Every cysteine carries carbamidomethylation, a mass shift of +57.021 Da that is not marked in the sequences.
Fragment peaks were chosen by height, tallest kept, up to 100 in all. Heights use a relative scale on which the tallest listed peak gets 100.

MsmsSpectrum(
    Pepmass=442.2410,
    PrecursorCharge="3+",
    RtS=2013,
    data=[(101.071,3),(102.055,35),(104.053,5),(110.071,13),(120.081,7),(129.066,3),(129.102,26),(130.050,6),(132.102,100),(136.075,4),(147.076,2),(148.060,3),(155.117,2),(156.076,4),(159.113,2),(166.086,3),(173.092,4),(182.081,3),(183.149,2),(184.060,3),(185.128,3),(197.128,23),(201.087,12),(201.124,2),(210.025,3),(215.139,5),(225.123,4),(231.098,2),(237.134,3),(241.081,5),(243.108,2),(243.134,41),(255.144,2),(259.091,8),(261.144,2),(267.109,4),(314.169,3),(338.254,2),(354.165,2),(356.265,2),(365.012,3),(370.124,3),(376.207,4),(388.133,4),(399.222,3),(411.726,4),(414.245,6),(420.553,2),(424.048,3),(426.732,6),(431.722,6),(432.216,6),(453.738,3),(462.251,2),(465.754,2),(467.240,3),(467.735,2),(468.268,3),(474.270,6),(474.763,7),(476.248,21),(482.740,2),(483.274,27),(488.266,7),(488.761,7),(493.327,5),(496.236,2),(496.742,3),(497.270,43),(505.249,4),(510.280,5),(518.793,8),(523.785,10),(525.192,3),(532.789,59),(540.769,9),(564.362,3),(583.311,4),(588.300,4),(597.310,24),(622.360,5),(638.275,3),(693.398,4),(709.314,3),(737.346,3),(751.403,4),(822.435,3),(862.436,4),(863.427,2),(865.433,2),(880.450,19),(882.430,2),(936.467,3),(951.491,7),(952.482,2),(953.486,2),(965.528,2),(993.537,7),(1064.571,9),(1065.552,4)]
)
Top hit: KKVHEEEIAEL
P(correct): 99%
PTMs: none
Molecular formula: C58H97N15O20
Theoretical neutral mass: 1323.7034 Da
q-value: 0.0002
Measured neutral mass: 1323.701 Da
Annotated peaks:
132.102,y_1
261.144,y_2
129.102,b_2^2+
356.265,b_3
493.327,b_4
622.360,b_5
751.403,b_6
376.207,b_6^2+
880.450,b_7
993.537,b_8
497.270,b_8^2+
1064.571,b_9
532.789,b_9^2+
597.310,b_10^2+
243.134,y_2-H2O
314.169,y_3-H2O
338.254,b_3-H2O
862.436,b_7-H2O
863.427,b_7-NH3
431.722,b_7-H2O^2+
432.216,b_7-NH3^2+
488.266,b_8-H2O^2+
488.761,b_8-NH3^2+
523.785,b_9-H2O^2+
588.300,b_10-H2O^2+
173.092,internal AE-CO
185.128,internal IA
201.087,internal AE
231.098,internal EE-CO
237.134,internal VH
241.081,internal EE-H2O
259.091,internal EE
267.109,internal HE
370.124,internal EEE-H2O
388.133,internal EEE
525.192,internal HEEE
102.055,Imm-E
110.071,Imm-H

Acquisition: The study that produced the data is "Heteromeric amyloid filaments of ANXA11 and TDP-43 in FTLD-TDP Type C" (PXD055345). Taxon: Homo sapiens. Sarkosyl-insoluble filaments were extracted from cortex of individuals with FTLD-TDP Type C and analysed by chymotryptic peptide mass spectrometry. The aim was to identify the proteins that make up the filaments, including ANXA11 together with TDP-43. Runs are STAGE-tip peptide fractions from two individuals. Conditions of this sample: material: prefrontal cortex, sarkosyl-insoluble filament extract; clinical group: FTLD-TDP type C; extract: sarkosyl-insoluble, chymotrypsin digest; fraction: 2. Protease: chymotrypsin. Instrument: Q Exactive Plus, HCD.